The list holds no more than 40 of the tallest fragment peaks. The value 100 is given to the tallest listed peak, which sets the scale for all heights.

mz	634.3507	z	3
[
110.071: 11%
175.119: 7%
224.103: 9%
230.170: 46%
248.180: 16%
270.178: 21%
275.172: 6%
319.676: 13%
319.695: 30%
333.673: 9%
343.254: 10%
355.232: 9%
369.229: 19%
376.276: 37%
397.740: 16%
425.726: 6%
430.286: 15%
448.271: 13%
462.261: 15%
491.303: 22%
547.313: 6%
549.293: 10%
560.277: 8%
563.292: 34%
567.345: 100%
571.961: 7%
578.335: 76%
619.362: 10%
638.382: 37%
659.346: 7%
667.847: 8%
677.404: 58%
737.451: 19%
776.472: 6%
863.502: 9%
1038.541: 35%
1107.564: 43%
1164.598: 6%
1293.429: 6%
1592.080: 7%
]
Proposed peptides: {"(tmt)-ISHAVGEDSVVSDK(tmt)": "99%"}
Molecular formula: C76[13C]8H139N19[15N]2O28
Calculated mass: 1900.0308 Da
Bonds covered: 13 of 13
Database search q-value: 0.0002
Neutral mass: 1900.030 Da
Stretches of unproven order: none
Explained peaks: {"110.071": "H immonium", "230.170": "whole tag", "275.172": "b3-H2O++", "319.695": "b4++", "343.254": "b1+", "369.229": "b5++", "376.276": "y1+", "397.740": "b6++", "430.286": "b2+", "462.261": "b7++", "491.303": "y2+", "563.292": "b9++", "567.345": "b3+", "578.335": "y3+", "638.382": "b4+", "659.346": "y11-NH3++", "667.847": "y11++", "677.404": "y4+", "737.451": "b5+", "776.472": "y5+", "863.502": "y6+", "1038.541": "b8+", "1107.564": "y8+", "1164.598": "y9+"}

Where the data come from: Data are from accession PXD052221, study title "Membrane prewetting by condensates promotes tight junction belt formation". The sample was obtained from Canis lupus familiaris. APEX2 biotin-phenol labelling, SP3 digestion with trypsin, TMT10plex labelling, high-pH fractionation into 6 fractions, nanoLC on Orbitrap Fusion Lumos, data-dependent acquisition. Sample details: strain: MDCK-II. Digestion of the proteins employed trypsin. What were the spectra measured on? Orbitrap Fusion Lumos.